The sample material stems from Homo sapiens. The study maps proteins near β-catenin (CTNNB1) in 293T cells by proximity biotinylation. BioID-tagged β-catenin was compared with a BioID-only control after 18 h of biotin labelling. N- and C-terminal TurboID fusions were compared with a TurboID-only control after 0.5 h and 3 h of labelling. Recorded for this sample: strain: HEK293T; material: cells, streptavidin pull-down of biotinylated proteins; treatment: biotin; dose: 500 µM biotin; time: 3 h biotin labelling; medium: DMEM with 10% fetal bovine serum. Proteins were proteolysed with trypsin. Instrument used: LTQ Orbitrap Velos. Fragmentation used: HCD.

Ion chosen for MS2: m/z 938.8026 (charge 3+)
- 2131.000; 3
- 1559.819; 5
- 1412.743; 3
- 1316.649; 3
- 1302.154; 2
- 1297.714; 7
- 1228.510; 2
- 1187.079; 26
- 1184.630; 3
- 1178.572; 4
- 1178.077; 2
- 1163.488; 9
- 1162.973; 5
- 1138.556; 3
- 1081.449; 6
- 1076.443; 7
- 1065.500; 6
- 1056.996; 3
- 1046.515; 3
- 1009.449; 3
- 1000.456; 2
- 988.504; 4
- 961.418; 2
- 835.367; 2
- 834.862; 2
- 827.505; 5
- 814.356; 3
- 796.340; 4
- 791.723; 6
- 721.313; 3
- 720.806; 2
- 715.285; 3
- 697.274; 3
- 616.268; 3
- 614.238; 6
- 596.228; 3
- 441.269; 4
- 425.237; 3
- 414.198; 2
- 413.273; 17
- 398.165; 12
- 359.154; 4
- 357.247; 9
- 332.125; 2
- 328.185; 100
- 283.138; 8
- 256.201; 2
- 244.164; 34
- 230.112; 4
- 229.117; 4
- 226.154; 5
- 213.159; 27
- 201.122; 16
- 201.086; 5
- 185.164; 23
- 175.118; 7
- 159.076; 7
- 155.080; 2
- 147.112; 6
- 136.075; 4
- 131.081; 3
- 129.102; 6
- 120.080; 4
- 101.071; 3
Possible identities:
- VLDIPGQDSETVFDIQNDRNSILPK as its M+1 isotope [40%]
- another sequence or form [60%]
Ion assignments:
b3	328.19
y2	244.16
b2	213.16
y21 2+	1187.08
a2	185.16
a4	413.27
internal TV	201.12
internal PGQD	398.17
y3	357.25
internal PGQ	283.14
y11	1297.71
y1	147.11
internal PGQDSE	614.24
y1-H2O	129.10
y13	1559.82
y2-H2O	226.15
y7	827.51
internal LD	229.12
y21-NH3 2+	1178.57
imm F	120.08
y17 2+	988.50
b4	441.27
y20 2+	1138.56
y12	1412.74
y10	1184.63
imm Q	101.07
y21-H2O 2+	1178.08
internal PG	155.08